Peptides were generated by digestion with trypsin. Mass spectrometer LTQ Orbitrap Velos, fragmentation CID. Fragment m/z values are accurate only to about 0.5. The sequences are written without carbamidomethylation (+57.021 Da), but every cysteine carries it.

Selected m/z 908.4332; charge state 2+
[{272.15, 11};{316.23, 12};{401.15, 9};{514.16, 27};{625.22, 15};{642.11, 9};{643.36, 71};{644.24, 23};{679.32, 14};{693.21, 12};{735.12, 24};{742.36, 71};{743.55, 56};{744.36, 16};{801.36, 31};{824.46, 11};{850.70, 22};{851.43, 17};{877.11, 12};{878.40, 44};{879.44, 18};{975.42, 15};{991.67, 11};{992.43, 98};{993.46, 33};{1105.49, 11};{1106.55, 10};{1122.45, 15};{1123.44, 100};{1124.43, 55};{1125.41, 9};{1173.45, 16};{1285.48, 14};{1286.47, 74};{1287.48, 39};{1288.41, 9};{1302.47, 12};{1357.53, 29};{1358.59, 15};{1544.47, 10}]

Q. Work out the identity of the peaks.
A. y2 +SR[Label:13C(6)15N(4)] 272.15; y3 +E 401.15; y4 +L 514.16; y5 +E 643.36; y6 +V 742.36; y7 +K[Label:13C(6)15N(2)] 878.40; y8 +N 992.43; y9 +M 1123.44; y10 +Y 1286.47; y11 +A 1357.53; y11 2+ 679.32; y13 2+ +DE 801.36; y14 2+ +V 850.70; b6 693.21; b10 1173.45; b11 +E 1302.47; b13 +LE 1544.47; y5-H2O 625.22; y8-NH3 975.42; y9-H2O 1105.49; b11-NH3 1285.48; y5 13C 644.24; y7 13C 879.44; y8 13C 993.46; y9-H2O 13C 1106.55; y9 13C 1124.43; y10 13C 1287.48; y11 13C 1358.59

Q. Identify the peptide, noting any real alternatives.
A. DVDEAYMNK[Label:13C(6)15N(2)]VELESR[Label:13C(6)15N(4)] 0.99